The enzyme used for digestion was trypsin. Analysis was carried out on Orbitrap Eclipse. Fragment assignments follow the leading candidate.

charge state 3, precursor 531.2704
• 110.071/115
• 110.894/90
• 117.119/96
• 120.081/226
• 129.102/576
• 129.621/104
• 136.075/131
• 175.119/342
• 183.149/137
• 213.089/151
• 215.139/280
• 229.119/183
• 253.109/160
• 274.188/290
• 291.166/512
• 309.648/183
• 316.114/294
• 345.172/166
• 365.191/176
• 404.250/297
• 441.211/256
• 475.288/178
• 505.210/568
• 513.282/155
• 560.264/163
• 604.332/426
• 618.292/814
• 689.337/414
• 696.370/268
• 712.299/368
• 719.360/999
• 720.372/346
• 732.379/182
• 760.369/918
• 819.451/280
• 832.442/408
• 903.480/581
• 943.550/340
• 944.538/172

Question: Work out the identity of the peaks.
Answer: 291.166 y3, 404.250 y4, 475.288 y5, 604.332 y6, 719.360 y7, 832.442 y8, 903.480 y9, 505.210 b5, 253.109 b5++, 618.292 b6, 309.648 b6++, 689.337 b7, 345.172 b7++, 760.369 b8, 129.102 y1-H2O, 441.211 b5-CH4SO, 696.370 b8-CH4SO, 229.119 int. LD, 316.114 int. DEA

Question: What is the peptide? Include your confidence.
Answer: KGDGM[Oxidation]LAALDEALSGK
Match probability: 99%

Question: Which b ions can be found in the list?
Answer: b5, b6, b7 and b8.

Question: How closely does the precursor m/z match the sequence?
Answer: theoretical_mz=531.2714; error=-1.9 ppm.